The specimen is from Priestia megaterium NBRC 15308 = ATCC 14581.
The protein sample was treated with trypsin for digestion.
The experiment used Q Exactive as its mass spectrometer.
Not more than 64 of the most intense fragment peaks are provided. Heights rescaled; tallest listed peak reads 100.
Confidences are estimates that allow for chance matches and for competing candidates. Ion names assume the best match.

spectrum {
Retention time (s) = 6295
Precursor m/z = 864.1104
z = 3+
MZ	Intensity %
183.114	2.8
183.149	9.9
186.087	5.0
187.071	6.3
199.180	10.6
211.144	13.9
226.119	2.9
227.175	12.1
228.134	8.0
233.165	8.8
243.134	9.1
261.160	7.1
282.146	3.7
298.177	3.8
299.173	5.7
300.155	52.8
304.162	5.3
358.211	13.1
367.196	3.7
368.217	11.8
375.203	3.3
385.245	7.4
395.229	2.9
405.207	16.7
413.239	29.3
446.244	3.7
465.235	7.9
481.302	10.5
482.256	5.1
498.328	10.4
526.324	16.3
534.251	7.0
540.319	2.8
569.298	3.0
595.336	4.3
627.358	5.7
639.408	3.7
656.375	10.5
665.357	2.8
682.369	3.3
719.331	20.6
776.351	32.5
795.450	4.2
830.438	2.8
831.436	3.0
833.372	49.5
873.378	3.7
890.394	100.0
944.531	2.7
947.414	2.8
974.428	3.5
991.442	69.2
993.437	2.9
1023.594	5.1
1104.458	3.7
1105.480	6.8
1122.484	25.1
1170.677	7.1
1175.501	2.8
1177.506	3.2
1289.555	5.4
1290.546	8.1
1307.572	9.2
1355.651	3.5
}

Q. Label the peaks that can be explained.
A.
PI-CO internal	183.149
NA internal	186.087
GE internal	187.071
LL-CO internal	199.180
PI internal	211.144
LL internal	227.175
IN internal	228.134
IF-CO internal	233.165
EL internal	243.134
IF internal	261.160
b3-H2O+	282.146
SPI internal	298.177
INA internal	299.173
b3+	300.155
y2+	304.162
PIF internal	358.211
FIN internal	375.203
a4+	385.245
b4-H2O+	395.229
y3+	405.207
b4+	413.239
a5+	498.328
b5+	526.324
y4+	534.251
b6+	639.408
PIFINA internal	656.375
y6+	719.331
y7+	776.351
y8+	833.372
y9+	890.394
y10+	991.442
y11+	1122.484
b11+	1170.677
y12-H2O+	1175.501
y13-H2O+	1289.555
y13-NH3+	1290.546
y13+	1307.572

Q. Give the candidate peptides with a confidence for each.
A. IGELLLSSPIFINAMTGGGGQETER
ID confidence: very high, 99%